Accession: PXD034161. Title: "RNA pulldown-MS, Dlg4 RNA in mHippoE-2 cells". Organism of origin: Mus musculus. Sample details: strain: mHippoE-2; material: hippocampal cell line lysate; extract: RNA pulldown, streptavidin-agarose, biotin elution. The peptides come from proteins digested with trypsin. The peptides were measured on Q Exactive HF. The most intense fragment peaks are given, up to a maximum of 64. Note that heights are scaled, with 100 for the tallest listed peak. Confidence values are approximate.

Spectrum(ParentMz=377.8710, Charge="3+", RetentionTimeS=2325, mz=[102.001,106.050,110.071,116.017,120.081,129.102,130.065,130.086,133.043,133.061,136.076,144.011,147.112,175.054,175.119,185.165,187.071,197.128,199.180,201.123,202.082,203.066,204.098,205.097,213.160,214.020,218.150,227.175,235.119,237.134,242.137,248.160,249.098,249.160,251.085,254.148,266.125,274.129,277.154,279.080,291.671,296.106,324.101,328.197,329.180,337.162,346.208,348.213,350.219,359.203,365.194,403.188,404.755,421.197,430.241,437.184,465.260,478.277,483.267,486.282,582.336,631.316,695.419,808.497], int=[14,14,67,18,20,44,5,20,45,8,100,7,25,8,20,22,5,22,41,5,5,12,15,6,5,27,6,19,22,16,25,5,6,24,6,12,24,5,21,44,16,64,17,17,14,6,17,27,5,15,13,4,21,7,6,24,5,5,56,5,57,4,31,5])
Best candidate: C[+57.0215]YLLVHQAK
How sure: almost certain, 99%
Mods: carbamidomethylation on C1
Chemical formula: C51H82N14O13S
Share of listed intensity explained: 73%
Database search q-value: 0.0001
Source protein: RNA cytosine C(5)-methyltransferase NSUN2 (Nsun2, Q1HFZ0)
Organism: Mus musculus
Neutral mass: 1130.591 Da
Assignments: [(147.112, "y1+"), (218.150, "y2+"), (346.208, "y3+"), (483.267, "y4+"), (242.137, "y4++"), (582.336, "y5+"), (291.671, "y5++"), (695.419, "y6+"), (348.213, "y6++"), (808.497, "y7+"), (404.755, "y7++"), (486.282, "y8++"), (324.101, "b2+"), (437.184, "b3+"), (129.102, "y1-H2O+"), (130.086, "y1-NH3+"), (201.123, "y2-NH3+"), (328.197, "y3-H2O+"), (329.180, "y3-NH3+"), (465.260, "y4-H2O+"), (133.043, "a1+"), (296.106, "a2+"), (185.165, "internal-LV-CO"), (199.180, "internal-LL-CO"), (213.160, "internal-LV"), (227.175, "internal-LL"), (237.134, "internal-VH"), (249.160, "internal-YL-CO"), (266.125, "internal-HQ"), (277.154, "internal-YL"), (337.162, "internal-HQA"), (350.219, "internal-LVH"), (365.194, "internal-VHQ"), (478.277, "internal-LVHQ"), (110.071, "immonium H"), (136.076, "immonium Y")]